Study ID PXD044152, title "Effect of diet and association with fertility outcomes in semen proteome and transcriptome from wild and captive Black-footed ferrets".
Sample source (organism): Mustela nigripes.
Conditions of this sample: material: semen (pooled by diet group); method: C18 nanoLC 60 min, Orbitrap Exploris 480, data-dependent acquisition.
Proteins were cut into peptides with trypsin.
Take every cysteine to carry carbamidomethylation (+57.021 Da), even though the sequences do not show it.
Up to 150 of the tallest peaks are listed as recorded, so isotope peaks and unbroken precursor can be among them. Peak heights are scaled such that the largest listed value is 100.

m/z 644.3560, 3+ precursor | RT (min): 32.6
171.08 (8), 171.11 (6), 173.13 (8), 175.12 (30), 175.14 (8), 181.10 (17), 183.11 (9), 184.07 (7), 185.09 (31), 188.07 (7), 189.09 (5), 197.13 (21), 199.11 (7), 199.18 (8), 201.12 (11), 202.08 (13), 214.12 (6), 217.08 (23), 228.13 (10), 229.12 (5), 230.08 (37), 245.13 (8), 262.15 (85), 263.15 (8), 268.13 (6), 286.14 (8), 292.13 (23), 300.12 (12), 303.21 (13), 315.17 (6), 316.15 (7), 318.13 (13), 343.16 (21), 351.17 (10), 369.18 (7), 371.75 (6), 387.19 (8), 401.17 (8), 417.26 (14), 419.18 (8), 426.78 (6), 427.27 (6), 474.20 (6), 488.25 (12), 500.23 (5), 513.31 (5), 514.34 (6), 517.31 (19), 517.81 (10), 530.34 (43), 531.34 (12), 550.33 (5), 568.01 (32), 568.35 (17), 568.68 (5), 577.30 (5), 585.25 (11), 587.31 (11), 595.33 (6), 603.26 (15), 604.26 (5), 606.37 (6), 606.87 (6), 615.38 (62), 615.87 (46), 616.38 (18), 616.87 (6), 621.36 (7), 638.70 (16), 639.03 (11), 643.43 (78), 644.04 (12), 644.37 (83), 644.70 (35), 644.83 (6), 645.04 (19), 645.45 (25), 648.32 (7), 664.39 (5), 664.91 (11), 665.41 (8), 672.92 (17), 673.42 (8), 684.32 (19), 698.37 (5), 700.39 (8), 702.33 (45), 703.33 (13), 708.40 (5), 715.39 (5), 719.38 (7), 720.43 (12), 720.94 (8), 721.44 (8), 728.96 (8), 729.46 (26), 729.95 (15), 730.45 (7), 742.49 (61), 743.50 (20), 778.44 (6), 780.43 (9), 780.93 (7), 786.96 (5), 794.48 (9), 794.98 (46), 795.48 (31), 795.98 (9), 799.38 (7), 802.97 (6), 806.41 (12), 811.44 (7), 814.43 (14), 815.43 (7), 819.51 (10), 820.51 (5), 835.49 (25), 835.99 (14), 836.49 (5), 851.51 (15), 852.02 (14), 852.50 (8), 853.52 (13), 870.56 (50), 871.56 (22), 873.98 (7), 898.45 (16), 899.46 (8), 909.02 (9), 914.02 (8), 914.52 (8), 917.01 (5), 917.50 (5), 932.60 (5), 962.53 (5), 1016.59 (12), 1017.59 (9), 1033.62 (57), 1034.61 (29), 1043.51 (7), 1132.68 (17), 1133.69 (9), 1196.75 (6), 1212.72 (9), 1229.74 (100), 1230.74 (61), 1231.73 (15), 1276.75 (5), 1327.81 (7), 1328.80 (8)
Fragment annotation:
* 1229.74 = y10
* 1230.74 = y10 isotope
* 742.49 = y6
* 1033.62 = y8
* 870.56 = y7
* 702.33 = b7
* 530.34 = y4
* 185.09 = b2
* 175.12 = y1
* 1034.61 = y8 isotope
* 292.13 = internal YQ
* 217.08 = internal SE
* 871.56 = y7 isotope
* 197.13 = internal VP
* 743.50 = y6 isotope
* 517.31 = y8 2+
* 684.32 = b7-H2O
* 1132.68 = y9
* 181.10 = internal PT-H2O
* 898.45 = b9
* 1231.73 = y10 2nd isotope
* 603.26 = b6
* 417.26 = y3
* 853.52 = y7-NH3
* 318.13 = internal TSE
* 703.33 = b7 isotope
* 303.21 = y2
* 300.12 = internal TSE-H2O
* 531.34 = y4 isotope
* 488.25 = internal PVYQ
* 1016.59 = y8-NH3
* 664.91 = y11 2+
* 201.12 = internal EV-CO
* 585.25 = b6-H2O
* 228.13 = internal QV
* 517.81 = y8 2+ isotope
* 1133.69 = y9 isotope
* 1017.59 = y8-NH3 isotope
* 387.19 = b4
* 1328.80 = y11
* 419.18 = internal TTSE
* 286.14 = b3
* 899.46 = b9 isotope
* 171.08 = internal TS-H2O
* 665.41 = y11 2+ isotope
* 369.18 = b4-H2O
* 1043.51 = b10-H2O
* 799.38 = b8
* 316.15 = internal SEV
* 199.11 = internal PT
* 171.11 = internal PT-CO
* 268.13 = b3-H2O
* 371.75 = y6 2+
* 604.26 = b6 isotope
* 229.12 = internal EV
* 189.09 = internal TS
Sequence: SPTTSEVPVYQVILNKR
Estimated probability: 0.98
Alternative assignments: n/a
Elemental formula: C86H143N23O27 | Monoisotopic mass: 1930.0524 Da | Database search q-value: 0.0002 | Order not fixed by the main ion series: S1-P2, S5-E6, V12-I13